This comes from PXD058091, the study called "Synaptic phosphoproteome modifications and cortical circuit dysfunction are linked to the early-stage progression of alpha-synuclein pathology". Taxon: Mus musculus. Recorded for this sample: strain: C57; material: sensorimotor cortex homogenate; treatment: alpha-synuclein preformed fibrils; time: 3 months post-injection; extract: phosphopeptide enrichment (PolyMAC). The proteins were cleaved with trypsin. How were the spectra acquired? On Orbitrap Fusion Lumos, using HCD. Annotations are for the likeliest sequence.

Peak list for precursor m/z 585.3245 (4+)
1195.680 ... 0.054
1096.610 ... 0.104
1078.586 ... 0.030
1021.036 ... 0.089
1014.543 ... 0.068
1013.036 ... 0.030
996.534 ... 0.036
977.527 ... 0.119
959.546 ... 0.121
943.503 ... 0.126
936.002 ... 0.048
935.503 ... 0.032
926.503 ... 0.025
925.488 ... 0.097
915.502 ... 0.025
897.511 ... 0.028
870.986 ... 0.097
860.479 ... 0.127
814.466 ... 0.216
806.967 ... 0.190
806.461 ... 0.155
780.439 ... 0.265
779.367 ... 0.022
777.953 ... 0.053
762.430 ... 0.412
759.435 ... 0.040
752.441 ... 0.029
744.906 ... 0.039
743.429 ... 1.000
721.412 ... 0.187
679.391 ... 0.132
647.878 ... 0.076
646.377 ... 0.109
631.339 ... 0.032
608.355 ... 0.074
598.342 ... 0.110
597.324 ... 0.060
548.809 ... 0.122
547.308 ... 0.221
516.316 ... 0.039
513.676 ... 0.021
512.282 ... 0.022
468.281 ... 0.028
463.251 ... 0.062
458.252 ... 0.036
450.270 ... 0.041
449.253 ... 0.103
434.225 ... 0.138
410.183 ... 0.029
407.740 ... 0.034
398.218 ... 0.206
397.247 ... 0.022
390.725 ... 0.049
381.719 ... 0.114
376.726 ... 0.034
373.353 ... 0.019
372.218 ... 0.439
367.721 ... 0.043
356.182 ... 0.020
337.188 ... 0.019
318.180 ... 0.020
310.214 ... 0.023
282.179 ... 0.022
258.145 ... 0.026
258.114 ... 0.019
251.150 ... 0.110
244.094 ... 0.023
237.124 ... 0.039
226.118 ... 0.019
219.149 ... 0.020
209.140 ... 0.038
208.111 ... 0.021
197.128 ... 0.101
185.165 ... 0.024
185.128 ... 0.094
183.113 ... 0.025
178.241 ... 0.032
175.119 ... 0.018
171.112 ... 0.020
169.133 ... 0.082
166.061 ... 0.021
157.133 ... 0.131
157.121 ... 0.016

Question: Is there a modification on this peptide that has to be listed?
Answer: No.

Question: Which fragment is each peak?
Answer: {"y1 +R": 175.12, "y4 +EIV": 516.32, "y5 +D": 631.34, "y6 +K": 759.44, "y7 +T": 860.48, "y8 +V": 959.55, "y9 +H": 1096.61, "y9(2+)": 548.81, "y10 +V": 1195.68, "y10(2+)": 598.34, "y11(2+) +V": 647.88, "y12(2+) +F": 721.41, "y13(2+) +L": 777.95, "y14(2+) +G": 806.46, "y15(2+) +E": 870.99, "y16(2+) +E": 935.50, "y18(2+) +GN": 1021.04, "b2 +IA": 185.13, "y9-H2O": 1078.59, "y16-H2O(2+)": 926.50, "a2": 157.13, "int GLF": 318.18, "y14(2+) isotope": 806.97, "y16(2+) isotope": 936.00}

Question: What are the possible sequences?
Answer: IALGNEEGLFVVHVTKDEIVR
Confidence: 99%